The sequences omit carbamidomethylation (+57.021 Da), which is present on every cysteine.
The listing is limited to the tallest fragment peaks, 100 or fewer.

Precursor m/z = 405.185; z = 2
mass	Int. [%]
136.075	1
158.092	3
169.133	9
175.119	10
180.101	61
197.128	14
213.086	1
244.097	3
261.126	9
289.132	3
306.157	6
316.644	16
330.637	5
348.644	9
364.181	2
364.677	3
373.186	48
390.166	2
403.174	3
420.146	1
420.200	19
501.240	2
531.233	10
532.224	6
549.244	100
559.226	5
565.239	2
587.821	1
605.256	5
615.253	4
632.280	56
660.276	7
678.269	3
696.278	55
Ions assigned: 158.09 = y1-NH3, 175.12 = y1, 197.13 = b2-CH4SO, 261.13 = b2, 289.13 = y2-NH3, 306.16 = y2, 316.64 = y5-CH4SO^2, 348.64 = y5^2, 373.19 = precursor-CH4SO^2, 390.17 = b3, 403.17 = y3-NH3, 420.20 = y3, 531.23 = y4-H2O, 532.22 = y4-NH3, 549.24 = y4, 632.28 = y5-CH4SO, 678.27 = y5-H2O, 696.28 = y5
Top candidate: LM(ox)ENMR (very high)
Calculated monoisotopic mass: 808.3571 Da
Matched intensity: 77%
Cleavages seen: 5 of 5
From protein: Staphylococcal nuclease domain-containing protein 1 (SND1, Q7KZF4)
Measured neutral mass: 808.355 Da

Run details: Sample: Homo sapiens. Digestion protease: trypsin. The spectra were recorded with HCD fragmentation.